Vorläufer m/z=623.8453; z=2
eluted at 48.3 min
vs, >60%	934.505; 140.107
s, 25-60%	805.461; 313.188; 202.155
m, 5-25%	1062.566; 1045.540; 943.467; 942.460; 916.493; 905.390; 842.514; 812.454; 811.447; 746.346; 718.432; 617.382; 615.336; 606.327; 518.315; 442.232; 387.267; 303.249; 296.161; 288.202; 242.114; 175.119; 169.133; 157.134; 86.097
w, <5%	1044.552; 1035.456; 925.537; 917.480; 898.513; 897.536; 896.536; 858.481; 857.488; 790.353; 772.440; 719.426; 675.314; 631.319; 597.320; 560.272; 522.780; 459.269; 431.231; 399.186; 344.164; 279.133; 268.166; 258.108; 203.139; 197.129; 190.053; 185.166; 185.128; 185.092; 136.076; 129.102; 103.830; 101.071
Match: K[Propionyl]QESTVMVLR
Reliability: 85%
Mods: propionylation on K1
Formula: C53H95N15O17S
Intensity explained: 49%
Protein's organism: Homo sapiens
Annotated peaks: 86.10 (imm(L/I)), 101.07 (imm(Q)), 157.13 (a1), 175.12 (y1), 258.11 (int(QE)), 288.20 (y2), 296.16 (b2-17), 313.19 (b2), 431.23 (int(TVMV)), 442.23 (b3), 518.32 (y4), 522.78 (y9-18^2), 615.34 (parent-17^2), 617.38 (y5), 718.43 (y6), 805.46 (y7), 916.49 (y8-18), 917.48 (y8-17), 934.51 (y8), 942.46 (b8-17), 1044.55 (y9-18), 1045.54 (y9-17), 1062.57 (y9)

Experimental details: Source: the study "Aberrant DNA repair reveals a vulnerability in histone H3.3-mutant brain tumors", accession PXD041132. Origin (species): Homo sapiens. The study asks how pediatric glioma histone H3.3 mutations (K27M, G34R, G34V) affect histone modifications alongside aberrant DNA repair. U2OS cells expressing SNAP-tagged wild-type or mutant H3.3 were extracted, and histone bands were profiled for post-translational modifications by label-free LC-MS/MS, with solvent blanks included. Proteins were subjected to digestion with trypsin. Peptides were fragmented with HCD and the spectra were recorded on Q Exactive HF.